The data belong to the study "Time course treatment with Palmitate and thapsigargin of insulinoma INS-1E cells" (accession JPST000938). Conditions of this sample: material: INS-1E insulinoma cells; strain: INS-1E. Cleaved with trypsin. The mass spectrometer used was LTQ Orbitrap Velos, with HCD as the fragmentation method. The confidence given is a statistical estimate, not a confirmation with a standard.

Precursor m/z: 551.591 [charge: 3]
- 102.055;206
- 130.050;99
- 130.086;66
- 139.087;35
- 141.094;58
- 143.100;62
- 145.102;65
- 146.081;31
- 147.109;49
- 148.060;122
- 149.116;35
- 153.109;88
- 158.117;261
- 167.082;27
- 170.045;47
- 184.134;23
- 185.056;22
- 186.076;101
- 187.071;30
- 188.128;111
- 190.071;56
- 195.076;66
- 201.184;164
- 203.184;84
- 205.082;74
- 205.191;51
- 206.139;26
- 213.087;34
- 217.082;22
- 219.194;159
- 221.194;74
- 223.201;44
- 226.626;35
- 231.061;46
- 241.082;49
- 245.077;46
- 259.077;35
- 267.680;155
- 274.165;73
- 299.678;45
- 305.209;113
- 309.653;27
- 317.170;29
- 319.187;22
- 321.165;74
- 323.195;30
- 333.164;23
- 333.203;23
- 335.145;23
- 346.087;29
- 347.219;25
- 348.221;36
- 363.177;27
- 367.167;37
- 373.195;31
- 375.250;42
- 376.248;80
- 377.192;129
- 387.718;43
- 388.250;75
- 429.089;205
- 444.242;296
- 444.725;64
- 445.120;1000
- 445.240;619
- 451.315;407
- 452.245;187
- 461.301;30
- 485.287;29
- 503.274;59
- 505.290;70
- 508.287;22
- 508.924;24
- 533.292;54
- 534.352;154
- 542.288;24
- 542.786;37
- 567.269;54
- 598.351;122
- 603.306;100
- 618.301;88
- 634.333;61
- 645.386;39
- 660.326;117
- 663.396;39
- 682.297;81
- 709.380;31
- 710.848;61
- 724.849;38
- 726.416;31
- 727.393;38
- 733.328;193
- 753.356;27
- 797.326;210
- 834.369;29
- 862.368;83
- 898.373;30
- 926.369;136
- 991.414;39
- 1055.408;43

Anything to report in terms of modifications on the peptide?
Yes. What should be reported: an iTRAQ 8-plex tag on the N-terminus, oxidation on M1, oxidation on M7 and an iTRAQ 8-plex tag on K8.

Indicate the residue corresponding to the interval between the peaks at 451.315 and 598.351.
Gap: 147.036 | Match: methionine (M) with oxidation | Residue mass: 147.035

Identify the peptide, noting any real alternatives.
[iTRAQ8plex]-M[Oxidation]DDDEEM[Oxidation]K[iTRAQ8plex] (near certain, 99%)

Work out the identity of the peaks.
* 451.32 = y1
* 598.35 = y2
* 299.68 = y2^2
* 727.39 = y3
* 452.25 = b1
* 567.27 = b2
* 682.30 = b3
* 797.33 = b4
* 926.37 = b5
* 1055.41 = b6
* 534.35 = y2-CH4SO
* 267.68 = y2-CH4SO^2
* 663.40 = y3-CH4SO
* 709.38 = y3-H2O
* 503.27 = b2-CH4SO
* 618.30 = b3-CH4SO
* 733.33 = b4-CH4SO
* 862.37 = b5-CH4SO
* 991.41 = b6-CH4SO
* 898.37 = a5
* 102.06 = E immonium
* 305.21 = intact tag

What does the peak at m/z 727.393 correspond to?
m/z 727.393 is identified as y3, representing the last 3 residues (EMK), charge 1+.

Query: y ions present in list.
y1, y2 and y3.

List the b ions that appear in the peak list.
b1, b2, b3, b4, b5 and b6.

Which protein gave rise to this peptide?
ubiquitinyl hydrolase 1 (Usp9x, A0A0G2K2C7, Rattus norvegicus), residues 1915 to 1922; the same sequence is also encoded elsewhere (other genes: 1).